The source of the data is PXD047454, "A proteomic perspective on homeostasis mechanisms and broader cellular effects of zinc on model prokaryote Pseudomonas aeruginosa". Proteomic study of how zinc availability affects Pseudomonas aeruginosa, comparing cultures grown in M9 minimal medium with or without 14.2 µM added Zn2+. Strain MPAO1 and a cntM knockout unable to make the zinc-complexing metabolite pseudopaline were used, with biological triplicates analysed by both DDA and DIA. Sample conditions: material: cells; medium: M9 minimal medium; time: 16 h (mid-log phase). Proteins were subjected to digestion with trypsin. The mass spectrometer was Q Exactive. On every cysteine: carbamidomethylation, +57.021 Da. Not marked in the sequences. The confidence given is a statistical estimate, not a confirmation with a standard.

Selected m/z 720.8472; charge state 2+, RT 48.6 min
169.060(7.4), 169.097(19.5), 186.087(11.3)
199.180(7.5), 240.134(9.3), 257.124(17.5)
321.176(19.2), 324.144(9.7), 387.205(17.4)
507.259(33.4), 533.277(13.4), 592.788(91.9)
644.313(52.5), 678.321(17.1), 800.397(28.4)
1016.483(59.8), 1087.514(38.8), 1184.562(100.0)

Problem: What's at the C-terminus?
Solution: That is lysine (K).

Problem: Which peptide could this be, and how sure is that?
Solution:
- AGQPASEGVHWSSK	confident

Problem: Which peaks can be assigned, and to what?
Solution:
  321.176 y3
  507.259 y4
  644.313 y5
  800.397 y7
  1016.483 y9
  1087.514 y10
  1184.562 y11
  592.788 y11++
  257.124 b3
  169.097 int. PA
  186.087 int. GQ
  324.144 int. HW